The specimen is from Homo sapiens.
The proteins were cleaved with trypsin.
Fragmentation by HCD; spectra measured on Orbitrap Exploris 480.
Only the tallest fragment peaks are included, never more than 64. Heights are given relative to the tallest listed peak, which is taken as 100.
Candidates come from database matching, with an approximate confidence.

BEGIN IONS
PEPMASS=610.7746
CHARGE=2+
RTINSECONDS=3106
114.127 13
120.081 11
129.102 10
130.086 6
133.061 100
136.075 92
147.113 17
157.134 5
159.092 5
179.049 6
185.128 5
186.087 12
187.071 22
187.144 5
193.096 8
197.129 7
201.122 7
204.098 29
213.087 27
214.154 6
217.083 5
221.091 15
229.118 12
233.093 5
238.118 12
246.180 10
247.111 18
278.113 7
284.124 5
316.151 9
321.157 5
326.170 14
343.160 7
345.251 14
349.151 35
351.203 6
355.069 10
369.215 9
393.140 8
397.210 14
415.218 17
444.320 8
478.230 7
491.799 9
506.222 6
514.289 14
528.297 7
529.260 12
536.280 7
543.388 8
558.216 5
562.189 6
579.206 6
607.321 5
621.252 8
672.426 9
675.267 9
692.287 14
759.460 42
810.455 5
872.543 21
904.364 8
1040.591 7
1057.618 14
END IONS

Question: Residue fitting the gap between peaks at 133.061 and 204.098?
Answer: The residue mass of alanine (A) is 71.037, which matches the gap of 71.037.

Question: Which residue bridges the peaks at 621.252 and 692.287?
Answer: A gap of 71.035 fits alanine (A), residue mass 71.037.

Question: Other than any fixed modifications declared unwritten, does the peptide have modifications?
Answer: No modification to report.

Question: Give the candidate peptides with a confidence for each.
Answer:
  LDNYDAPDIAN (0.99)

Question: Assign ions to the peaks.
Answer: y1 133.061, immonium Y 136.075, y2-H2O 186.087, y2-NH3 187.071, a2 201.122, y2 204.098, b2 229.118, internal DAP 284.124, internal PDI 326.170, b3 343.160, internal DNY 393.140, internal APDI 397.210, a4 478.230, b4 506.222, y5 529.260, b5 621.252, b6-NH3 675.267, b6 692.287, b8 904.364

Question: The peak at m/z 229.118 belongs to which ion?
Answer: m/z 229.118 is identified as b2, representing the first 2 residues (LD), charge 1+.

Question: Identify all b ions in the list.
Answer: b2, b3, b4, b5, b6 and b8.

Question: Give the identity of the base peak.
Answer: The peak at m/z 133.061 is assigned to y1, which represents the last residue (N), charge 1+.

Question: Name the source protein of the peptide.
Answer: Clathrin heavy chain 1 (CLTC, Q00610), residues 1047 to 1057.